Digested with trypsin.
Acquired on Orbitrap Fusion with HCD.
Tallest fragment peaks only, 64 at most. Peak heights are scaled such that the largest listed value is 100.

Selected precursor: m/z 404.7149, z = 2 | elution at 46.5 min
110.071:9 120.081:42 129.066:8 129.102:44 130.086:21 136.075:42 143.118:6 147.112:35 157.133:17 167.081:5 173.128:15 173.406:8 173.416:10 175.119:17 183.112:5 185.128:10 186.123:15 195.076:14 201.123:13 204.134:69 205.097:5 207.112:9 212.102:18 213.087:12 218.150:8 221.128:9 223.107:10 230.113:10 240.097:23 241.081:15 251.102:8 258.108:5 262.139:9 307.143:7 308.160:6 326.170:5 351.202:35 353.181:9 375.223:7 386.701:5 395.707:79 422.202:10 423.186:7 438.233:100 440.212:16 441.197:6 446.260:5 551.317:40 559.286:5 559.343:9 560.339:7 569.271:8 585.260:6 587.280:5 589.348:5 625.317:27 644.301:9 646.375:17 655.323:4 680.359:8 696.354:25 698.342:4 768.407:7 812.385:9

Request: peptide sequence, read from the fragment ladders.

For the precursor at m/z 404.7149 in charge state 2+, the neutral mass is 807.415 Da.

y ions, from the C-terminus, starting at water plus a proton (19.018):
y1 147.112: +128.094 = K
y2 204.134: +57.022 = G
y3 351.202: +147.068 = F
y4 438.233: +87.031 = S
y5 551.317: +113.084 = L/I
y6 680.359: +129.042 = E
From the final y ion to the whole peptide (MH+): 128.06 = Q

The peptide matched here is QEISFGK; its mass is calculated as 807.413 Da. The mass differences alone cannot distinguish L from I.

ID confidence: secure
Peaks accounted for: imm(F) = 120.081, y1-H2O = 129.102, y1-NH3 = 130.086, y1 = 147.112, internal IS-CO = 173.128, internal IS-H2O = 183.112, y2-H2O = 186.123, internal IS = 201.123, y2 = 204.134, internal FG = 205.097, a2 = 230.113, b2-H2O = 240.097, b2-NH3 = 241.081, b2 = 258.108, y3 = 351.202, b3-H2O = 353.181, precursor-H2O^2 = 395.707, y4 = 438.233, b4-H2O = 440.212, b4-NH3 = 441.197, y5 = 551.317, b5-H2O = 587.280, b6-H2O = 644.301, y6 = 680.359